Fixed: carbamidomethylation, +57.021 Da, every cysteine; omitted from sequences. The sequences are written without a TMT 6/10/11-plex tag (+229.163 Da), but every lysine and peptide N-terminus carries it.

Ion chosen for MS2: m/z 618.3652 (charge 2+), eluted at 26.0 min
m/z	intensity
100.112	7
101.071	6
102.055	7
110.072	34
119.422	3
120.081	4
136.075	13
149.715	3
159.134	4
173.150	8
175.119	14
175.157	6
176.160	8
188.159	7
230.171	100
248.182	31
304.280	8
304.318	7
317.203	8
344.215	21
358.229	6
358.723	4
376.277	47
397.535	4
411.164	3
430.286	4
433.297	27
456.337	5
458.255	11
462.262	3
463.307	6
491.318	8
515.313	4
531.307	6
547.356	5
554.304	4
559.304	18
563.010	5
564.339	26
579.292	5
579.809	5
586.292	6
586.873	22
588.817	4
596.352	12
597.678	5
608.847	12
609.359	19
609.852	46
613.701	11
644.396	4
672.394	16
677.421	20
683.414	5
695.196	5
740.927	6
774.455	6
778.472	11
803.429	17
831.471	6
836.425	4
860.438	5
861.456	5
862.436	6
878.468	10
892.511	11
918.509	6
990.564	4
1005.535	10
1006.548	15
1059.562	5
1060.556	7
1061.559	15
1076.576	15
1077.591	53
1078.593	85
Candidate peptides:
#1 NNTLMGK: almost certain, 99%
Chemical formula: C47[13C]8H96N12[15N]2O15S; Mass error: +4.0 ppm; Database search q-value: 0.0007; Source protein: Calcium-transporting ATPase type 2C member 1 (Atp2c1, Q64566); Location: 418-424; Species: Rattus norvegicus; Neutral mass: 1234.716 Da; Residues whose order the peaks leave open: none
Assigned peaks: 230.17 [whole tag], 344.22 [b1], 376.28 [y1], 433.30 [y2], 458.26 [b2], 531.31 [a3], 559.30 [b3], 564.34 [y3], 609.36 [precursor-H2O^2], 609.85 [precursor-NH3^2], 644.40 [a4], 672.39 [b4], 677.42 [y4], 778.47 [y5], 803.43 [b5], 860.44 [b6], 892.51 [y6]

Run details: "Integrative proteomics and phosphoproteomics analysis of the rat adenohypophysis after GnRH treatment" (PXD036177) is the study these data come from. The sample is from Rattus norvegicus. Sample conditions: material: adenohypophysis; multiplexed conditions: negative control and GnRH (gonadorelin) treated. Proteins were proteolysed with trypsin. Acquired on Q Exactive HF with HCD.